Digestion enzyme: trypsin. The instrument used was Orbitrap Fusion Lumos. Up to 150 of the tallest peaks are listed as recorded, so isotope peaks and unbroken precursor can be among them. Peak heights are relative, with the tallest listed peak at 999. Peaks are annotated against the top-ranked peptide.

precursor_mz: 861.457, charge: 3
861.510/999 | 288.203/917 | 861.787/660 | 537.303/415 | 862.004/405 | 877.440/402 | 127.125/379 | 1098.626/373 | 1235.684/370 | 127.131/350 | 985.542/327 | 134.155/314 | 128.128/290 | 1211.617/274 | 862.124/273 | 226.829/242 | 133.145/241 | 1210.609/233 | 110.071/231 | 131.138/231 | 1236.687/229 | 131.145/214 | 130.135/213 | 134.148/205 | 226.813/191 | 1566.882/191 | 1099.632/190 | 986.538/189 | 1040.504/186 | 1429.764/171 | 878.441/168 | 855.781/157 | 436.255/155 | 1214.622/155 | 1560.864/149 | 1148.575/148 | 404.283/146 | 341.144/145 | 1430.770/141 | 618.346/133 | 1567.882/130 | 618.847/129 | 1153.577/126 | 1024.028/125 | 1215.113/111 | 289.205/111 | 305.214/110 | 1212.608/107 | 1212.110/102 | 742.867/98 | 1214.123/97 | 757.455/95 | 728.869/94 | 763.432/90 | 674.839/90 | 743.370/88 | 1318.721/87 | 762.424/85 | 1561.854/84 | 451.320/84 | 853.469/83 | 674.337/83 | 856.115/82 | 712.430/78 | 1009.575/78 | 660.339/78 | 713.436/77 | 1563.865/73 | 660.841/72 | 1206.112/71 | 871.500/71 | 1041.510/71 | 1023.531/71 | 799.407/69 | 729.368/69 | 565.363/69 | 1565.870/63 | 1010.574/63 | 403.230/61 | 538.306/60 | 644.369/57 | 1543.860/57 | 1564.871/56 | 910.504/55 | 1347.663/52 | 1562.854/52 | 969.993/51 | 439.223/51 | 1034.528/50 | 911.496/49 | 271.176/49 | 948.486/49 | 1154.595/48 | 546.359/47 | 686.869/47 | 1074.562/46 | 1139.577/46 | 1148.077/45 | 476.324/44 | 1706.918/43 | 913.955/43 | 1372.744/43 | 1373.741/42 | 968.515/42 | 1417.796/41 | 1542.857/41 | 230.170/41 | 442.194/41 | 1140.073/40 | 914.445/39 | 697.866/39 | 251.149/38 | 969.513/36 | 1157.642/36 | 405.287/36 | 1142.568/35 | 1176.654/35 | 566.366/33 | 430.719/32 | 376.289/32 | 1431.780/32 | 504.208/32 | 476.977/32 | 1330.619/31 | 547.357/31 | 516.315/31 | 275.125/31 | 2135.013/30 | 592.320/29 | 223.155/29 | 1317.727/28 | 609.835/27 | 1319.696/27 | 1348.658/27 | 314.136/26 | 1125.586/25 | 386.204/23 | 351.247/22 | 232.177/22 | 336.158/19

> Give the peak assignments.
y2 +LR 288.203, y3 +D 403.230, y4 +L 516.315, y5 +Q 644.369, y6 +L 757.455, y7 +N 871.500, y8 +N 985.542, y9 +L 1098.626, y10 +H 1235.684, y10(2+) 618.346, y11 +H 1372.744, y11(2+) 686.869, y12 +G 1429.764, y13 +I 1542.857, y17(2+) 1023.531, b1 +(+304.21)-M 436.255, b2 +T 537.303, b5 +PQD 877.440, b6 +Y 1040.504, b7 +I 1153.577, b8 +G 1210.609, b9 +H 1347.663, b9(2+) 674.337, b10(2+) +H 742.867, b11(2+) +L 799.407, b14(2+) +NNL 969.993, b17(2+) +QLD 1148.077, y2-17 271.176, y3-17 386.204, y8-17 968.515, y10-17(2+) 609.835, a7 1125.586, prec-17(3+) 855.781, int. HL-28 223.155, int. HL 251.149, int. HH 275.125, int. PQD 341.144, int. TPQD 442.194, int. PQDY 504.208, immonium H 110.071, tag ion 305.214, reporter 127.125, reporter 127.131, reporter 128.128, reporter 130.135, reporter 131.138, reporter 131.145, reporter 133.145, reporter 134.148, reporter 134.155, y2 iso1 289.205, b2 iso1 538.306, y10(2+) iso1 618.847, b9(2+) iso1 674.839, b10(2+) iso1 743.370, prec-17(3+) iso1 856.115, b5 iso1 878.441, y8-17 iso1 969.513, y8 iso1 986.538, y17(2+) iso1 1024.028, b6 iso1 1041.510, y9 iso1 1099.632, b8 iso1 1211.617, y10 iso1 1236.687, b9 iso1 1348.658, y11 iso1 1373.741, y12 iso1 1430.770, y12 iso2 1431.780, y13 iso1 1543.860

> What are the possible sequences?
(+304.21)-MTPQDYIGHHLNNLQLDLR
Certainty: 99%

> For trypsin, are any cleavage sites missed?
None.

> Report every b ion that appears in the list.
b1, b2, b5, b6, b7, b8, b9, b10, b11, b14 and b17.

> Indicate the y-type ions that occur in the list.
y2, y3, y4, y5, y6, y7, y8, y9, y10, y11, y12, y13 and y17.